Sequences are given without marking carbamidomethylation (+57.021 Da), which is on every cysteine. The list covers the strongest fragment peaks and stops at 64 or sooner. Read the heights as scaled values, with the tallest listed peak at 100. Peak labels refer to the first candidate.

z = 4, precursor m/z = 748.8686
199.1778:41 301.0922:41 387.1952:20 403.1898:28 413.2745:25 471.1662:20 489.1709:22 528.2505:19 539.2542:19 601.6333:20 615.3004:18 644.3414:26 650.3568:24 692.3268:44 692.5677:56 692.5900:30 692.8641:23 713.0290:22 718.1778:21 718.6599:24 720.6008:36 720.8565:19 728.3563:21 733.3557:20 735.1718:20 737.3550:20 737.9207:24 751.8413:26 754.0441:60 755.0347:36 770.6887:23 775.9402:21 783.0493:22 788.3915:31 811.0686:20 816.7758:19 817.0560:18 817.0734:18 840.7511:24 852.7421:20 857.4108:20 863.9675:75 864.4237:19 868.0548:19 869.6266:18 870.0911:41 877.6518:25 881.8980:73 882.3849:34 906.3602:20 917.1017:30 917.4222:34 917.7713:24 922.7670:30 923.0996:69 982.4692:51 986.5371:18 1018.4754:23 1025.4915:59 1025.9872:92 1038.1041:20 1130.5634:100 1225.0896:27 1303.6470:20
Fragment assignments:
751.8413 → y12^2
539.2542 → y13^3 +L
1025.4915 → y17^2
1130.5634 → y19^2 +PI
754.0441 → y19^3
1303.6470 → y23^2
922.7670 → y24^3 +C
692.3268 → y24^4
720.6008 → y25^4 +I
733.3557 → b7
199.1778 → a2
720.8565 → y25^4+i
923.0996 → y24^3+i
1025.9872 → y17^2+i
Likeliest peptide: IICSASTPISSLFLHQHHDSELEQSR, probability 60%
Neutral mass: 2991.445 Da

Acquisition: The sample material stems from Homo sapiens. The protease here was trypsin. Instrument: autoflex.